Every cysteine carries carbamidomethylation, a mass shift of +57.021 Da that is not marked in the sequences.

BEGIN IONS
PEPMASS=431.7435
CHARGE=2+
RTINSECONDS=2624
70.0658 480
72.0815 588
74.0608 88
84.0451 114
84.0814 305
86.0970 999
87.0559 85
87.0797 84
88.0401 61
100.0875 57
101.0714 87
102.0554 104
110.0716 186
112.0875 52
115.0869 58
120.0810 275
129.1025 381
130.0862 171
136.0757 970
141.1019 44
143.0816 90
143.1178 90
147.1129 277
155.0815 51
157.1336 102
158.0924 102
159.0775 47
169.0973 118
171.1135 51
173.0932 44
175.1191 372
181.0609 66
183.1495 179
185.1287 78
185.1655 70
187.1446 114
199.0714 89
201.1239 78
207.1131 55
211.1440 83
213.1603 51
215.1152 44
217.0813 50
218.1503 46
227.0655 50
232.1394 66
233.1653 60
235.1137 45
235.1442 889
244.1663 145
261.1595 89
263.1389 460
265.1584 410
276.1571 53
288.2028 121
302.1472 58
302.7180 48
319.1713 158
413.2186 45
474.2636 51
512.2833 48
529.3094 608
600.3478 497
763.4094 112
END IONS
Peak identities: Imm-P = 70.0658; Imm-V = 72.0815; Imm-E-18 = 84.0451; Imm-K-17 = 84.0814; Imm-E = 102.0554; Imm-R-17 = 112.0875; y1-18 = 129.1025; y1-17 = 130.0862; Imm-Y = 136.0757; y1 = 147.1129; a2 = 235.1442; y2 = 244.1663; b2 = 263.1389; y4^2+ = 265.1584; y4-17 = 512.2833; y4 = 529.3094; y5 = 600.3478; y6 = 763.4094
First choice: VYAERPK (prob. 95%)
Theoretical neutral mass: 861.4709 Da; Intensity explained: 57%; Protein match: Nuclear Hormone Receptor family (nhr-129, A5JYV4); Taxon: Caenorhabditis elegans; Order taken from the database: E4-R5

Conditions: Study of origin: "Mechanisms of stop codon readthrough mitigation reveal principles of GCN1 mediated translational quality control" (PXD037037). Species in the dataset: Caenorhabditis elegans and Homo sapiens. Digest: trypsin. The peptide ions were fragmented by HCD; the mass spectrometer was Q Exactive HF.